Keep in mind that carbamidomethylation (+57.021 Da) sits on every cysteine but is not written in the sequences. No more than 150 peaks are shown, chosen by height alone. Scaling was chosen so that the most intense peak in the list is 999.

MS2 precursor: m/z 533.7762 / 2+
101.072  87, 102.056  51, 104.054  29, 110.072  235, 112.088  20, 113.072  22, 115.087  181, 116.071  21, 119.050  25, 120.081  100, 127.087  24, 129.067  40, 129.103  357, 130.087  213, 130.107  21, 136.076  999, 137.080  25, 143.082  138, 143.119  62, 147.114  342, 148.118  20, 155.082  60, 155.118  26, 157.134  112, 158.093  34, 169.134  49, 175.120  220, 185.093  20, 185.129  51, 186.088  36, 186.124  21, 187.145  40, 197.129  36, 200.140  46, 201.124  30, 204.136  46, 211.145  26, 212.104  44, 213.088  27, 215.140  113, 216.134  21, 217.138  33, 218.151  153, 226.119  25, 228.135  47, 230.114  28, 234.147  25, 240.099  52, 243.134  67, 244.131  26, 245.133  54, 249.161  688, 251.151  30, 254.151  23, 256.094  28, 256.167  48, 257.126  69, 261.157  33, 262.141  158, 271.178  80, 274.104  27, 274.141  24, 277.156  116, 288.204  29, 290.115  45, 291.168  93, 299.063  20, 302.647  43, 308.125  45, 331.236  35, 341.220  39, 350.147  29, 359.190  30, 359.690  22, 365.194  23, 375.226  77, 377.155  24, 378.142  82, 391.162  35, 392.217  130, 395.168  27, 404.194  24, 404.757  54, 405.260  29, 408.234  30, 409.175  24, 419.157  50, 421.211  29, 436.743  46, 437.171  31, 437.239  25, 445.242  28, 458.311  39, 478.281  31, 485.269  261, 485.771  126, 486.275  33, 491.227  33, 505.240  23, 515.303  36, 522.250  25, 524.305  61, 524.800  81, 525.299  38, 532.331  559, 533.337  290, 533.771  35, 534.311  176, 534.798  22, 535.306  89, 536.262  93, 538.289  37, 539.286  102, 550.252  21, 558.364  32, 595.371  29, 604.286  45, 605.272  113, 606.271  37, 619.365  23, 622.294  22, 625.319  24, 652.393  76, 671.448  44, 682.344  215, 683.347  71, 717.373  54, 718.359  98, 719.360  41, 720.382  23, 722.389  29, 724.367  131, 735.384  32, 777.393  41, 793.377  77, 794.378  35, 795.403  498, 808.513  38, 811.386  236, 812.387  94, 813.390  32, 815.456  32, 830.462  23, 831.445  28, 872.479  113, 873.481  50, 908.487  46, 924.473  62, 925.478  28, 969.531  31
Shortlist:
* AAIEGSYIDK - near certain, 99%
Modifications: none; Elemental formula: C47H75N11O17; Error: +3.4 ppm; Cleavages seen: 8 of 9; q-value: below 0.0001; Order not fixed by the main ion series: none
Labelled peaks: y1 (147.114), y2 (262.141), y3 (375.226), y4 (538.289), y5 (625.319), y6 (682.344), y7 (811.386), y8 (924.473), b2 (143.082), b3 (256.167), y1-H2O (129.103), y1-NH3 (130.087), y2-H2O (244.131), y7-H2O (793.377), a2 (115.087), internal EGS-H2O (256.094), internal EGS (274.104), internal GSY-H2O (290.115), internal GSY (308.125), internal GSYI (421.211), internal EGSY (437.171), immonium E (102.056), immonium Y (136.076), y1-H2O isotope (130.107), immonium Y isotope (137.080), y1 isotope (148.118), y6 isotope (683.347), y7-H2O isotope (794.378), y7 isotope (812.387), y7 2nd isotope (813.390), y8 isotope (925.478)

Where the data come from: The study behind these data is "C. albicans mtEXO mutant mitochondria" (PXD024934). In terms of species, the sample is from Candida albicans. Experimental condition: material: isolated mitochondria; extract: FASP trypsin digest. Proteins were cut into peptides with trypsin. Instrument: LTQ Orbitrap Elite (fragmentation by HCD).